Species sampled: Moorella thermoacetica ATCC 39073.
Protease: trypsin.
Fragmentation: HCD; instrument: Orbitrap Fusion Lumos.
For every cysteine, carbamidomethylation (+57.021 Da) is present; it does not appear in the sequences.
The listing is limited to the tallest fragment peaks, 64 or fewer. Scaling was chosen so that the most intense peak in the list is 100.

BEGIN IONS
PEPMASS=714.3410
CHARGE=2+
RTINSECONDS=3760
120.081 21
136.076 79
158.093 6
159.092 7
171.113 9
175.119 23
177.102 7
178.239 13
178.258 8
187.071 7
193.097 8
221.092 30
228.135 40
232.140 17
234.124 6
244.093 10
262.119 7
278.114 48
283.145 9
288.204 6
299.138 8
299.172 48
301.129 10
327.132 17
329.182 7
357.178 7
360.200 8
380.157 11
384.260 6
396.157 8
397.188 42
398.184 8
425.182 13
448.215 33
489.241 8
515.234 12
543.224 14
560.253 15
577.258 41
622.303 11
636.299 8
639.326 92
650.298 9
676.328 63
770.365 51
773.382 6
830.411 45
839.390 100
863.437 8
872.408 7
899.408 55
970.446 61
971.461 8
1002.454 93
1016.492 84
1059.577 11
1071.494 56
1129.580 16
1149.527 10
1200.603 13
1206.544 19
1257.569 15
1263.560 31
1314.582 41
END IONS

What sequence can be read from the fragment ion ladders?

Precursor m/z 714.3410 at 2+ works out to 1426.667 Da neutral mass.

y ladder, starting at 19.018 for water plus a proton, read from the C-terminus:
y1 175.119: +156.101 = R
y? 639.326: +464.207 = an unresolved gap
y? 770.365: +131.039 = M
y? 899.408: +129.043 = E
y? 970.446: +71.038 = A
y? 1071.494: +101.048 = T
y? 1257.569: +186.075 = a gap that may be W, or A + D, or E + G (this step gives no order)
y? 1314.582: +57.013 = G
Subtracting the last y ion from MH+: 113.09 = L/I

b ladder as read from the N-terminus, with a proton (1.007) as the base:
b2 171.113: +170.106 = a gap that may be A + V, or G + L/I (this step gives no order)
b3 228.135: +57.022 = G
b4 357.178: +129.043 = E

What the steps support is LGGETAEM[gap 464.207]R; they leave the rest open. Read L as L or I.

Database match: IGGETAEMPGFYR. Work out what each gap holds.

PGFY weighs 464.206, for the gap of 464.207.
Peptide mass: 1426.655 Da (calculated).

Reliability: 0.90
Peak annotations: imm F 120.081; imm Y 136.076; y1-NH3 158.093; b2 171.113; y1 175.119; b3 228.135; int. GGE 244.093; a4 329.182; b4 357.178; y5-NH3 622.303; y5 639.326; y6 770.365; y7 899.408; y8 970.446; y9 1071.494; y11 1257.569; y12 1314.582